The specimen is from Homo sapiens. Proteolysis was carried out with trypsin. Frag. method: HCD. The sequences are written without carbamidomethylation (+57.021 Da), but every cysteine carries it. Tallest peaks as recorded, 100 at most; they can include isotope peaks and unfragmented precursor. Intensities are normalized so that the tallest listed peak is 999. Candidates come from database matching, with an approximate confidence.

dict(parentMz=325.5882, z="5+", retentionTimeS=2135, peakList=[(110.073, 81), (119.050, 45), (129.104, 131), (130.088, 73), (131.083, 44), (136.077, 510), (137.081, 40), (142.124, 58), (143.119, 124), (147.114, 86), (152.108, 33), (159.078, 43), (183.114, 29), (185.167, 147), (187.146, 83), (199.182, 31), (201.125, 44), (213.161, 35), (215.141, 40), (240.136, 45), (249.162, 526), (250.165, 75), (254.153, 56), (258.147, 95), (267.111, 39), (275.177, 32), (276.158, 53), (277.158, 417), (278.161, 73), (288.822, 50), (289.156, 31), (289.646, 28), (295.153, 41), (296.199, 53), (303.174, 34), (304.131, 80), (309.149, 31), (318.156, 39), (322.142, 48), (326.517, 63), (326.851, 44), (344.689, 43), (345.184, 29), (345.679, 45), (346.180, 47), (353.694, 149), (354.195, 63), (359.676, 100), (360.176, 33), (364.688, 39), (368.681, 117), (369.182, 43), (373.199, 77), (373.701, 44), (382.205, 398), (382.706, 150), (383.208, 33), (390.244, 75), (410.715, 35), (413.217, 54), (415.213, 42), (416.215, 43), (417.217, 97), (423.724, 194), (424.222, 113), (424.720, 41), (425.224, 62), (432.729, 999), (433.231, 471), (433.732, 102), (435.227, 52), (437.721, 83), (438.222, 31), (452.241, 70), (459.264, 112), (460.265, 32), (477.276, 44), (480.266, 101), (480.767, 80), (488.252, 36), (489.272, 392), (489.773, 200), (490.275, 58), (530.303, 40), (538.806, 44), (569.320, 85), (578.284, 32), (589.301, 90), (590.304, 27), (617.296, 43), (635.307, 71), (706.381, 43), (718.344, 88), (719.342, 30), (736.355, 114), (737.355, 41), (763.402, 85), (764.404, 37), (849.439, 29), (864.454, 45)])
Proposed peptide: YLLSAVLTGHRHEK
Confidence in the match: 99%
Formula: C73H118N22O20
Theoretical neutral mass: 1622.8893 Da
Mass error: +9.4 ppm
Explained intensity: 76%
Backbone bonds with an ion: 12 of 13
Protein: EMILIN-1 (EMILIN1, Q9Y6C2)
Position in protein: 915-928
Fragment annotation:
mz,ion
110.07,imm(H)
129.10,y1-H2O
130.09,y1-NH3
131.08,internal SA-CO
136.08,imm(Y)
137.08,imm(Y) isotope
147.11,y1
159.08,internal SA
183.11,internal LS-H2O
185.17,internal VL-CO
187.15,internal LT-CO
201.13,internal LS
213.16,internal VL
215.14,internal LT
249.16,a2
250.17,a2 isotope
258.15,y2-H2O
267.11,internal HE
276.16,y2
277.16,b2
278.16,b2 isotope
288.82,y7+++
289.16,y7+++ isotope
344.69,y5-H2O++
345.18,y5-NH3++
353.69,y5++
354.20,y5++ isotope
373.20,y6-H2O++
373.70,y6-H2O++ isotope
382.21,y6++
382.71,y6++ isotope
383.21,y6++ 2nd isotope
390.24,b3
413.22,y3
423.72,y7-H2O++
424.22,y7-H2O++ isotope
424.72,y7-H2O++ 2nd isotope
432.73,y7++
433.23,y7++ isotope
433.73,y7++ 2nd isotope
452.24,internal TGHR
459.26,b4-H2O
460.27,b4-H2O isotope
477.28,b4
480.27,y8-H2O++
480.77,y8-H2O++ isotope
488.25,internal GHRH
489.27,y8++
489.77,y8++ isotope
490.28,y8++ 2nd isotope
530.30,b5-H2O
538.81,y9++
569.32,y4
706.38,y5
763.40,y6
764.40,y6 isotope
864.45,y7